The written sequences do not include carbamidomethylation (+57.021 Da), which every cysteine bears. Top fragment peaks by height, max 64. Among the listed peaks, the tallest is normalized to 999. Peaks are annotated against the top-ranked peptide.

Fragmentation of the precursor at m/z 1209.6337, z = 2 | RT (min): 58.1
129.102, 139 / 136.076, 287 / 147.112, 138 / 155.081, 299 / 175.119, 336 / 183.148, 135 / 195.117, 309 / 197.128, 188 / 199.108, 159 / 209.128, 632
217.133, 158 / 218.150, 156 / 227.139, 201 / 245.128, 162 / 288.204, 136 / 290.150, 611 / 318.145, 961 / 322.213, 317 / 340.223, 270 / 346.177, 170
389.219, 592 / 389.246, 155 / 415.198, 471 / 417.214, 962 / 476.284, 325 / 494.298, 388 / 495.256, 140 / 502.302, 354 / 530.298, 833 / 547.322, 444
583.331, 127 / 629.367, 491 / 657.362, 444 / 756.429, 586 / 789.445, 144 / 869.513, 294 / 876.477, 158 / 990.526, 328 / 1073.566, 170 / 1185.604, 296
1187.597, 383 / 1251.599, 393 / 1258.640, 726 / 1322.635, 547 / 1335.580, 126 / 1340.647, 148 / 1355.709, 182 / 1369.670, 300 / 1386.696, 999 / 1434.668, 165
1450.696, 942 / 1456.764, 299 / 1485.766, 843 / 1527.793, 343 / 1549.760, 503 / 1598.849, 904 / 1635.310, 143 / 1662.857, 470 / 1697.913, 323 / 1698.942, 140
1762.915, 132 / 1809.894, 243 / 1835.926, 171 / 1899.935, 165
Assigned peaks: [(136.076, "imm. Y"), (175.119, "y1"), (209.128, "b2-H2O"), (227.139, "b2"), (288.204, "y2"), (318.145, "internal PGY"), (322.213, "b3-H2O"), (340.223, "b3"), (389.246, "y3"), (417.214, "internal PGYV"), (476.284, "y4"), (494.298, "b5"), (530.298, "y5-NH3"), (547.322, "y5"), (629.367, "a6"), (657.362, "b6"), (756.429, "b7"), (789.445, "y7"), (869.513, "b8"), (876.477, "y8"), (990.526, "y9"), (1073.566, "y10-CH4SO"), (1187.597, "y11-CH4SO"), (1251.599, "y11"), (1258.640, "y12-CH4SO"), (1322.635, "y12"), (1386.696, "y13-CH4SO"), (1450.696, "y13"), (1485.766, "y14-CH4SO"), (1549.760, "y14"), (1598.849, "y15-CH4SO"), (1662.857, "y15"), (1697.913, "y16-CH4SO")]
Plausible peptides:
1. [Delta:H(2)C(2)]-LSLPGYVLVQANM[Oxidation]NSEIASTLR [highly likely]
Mass error: -4.0 ppm | Cleavages seen: 17 of 21 | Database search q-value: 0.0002 | Order taken from the database: L1-S2, P4-G5, N12-M13, E16-I17

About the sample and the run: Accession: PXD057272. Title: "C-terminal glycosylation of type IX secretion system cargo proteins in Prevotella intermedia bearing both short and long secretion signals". Sample origin: Prevotella intermedia ATCC 25611 = DSM 20706. Sample conditions: strain: ATCC 25611; medium: brain-heart infusion and tryptic soy broth with hemin, vitamin K and cysteine; time: 24 h growth. Protein cleavage by trypsin. The instrument was Orbitrap Fusion Lumos.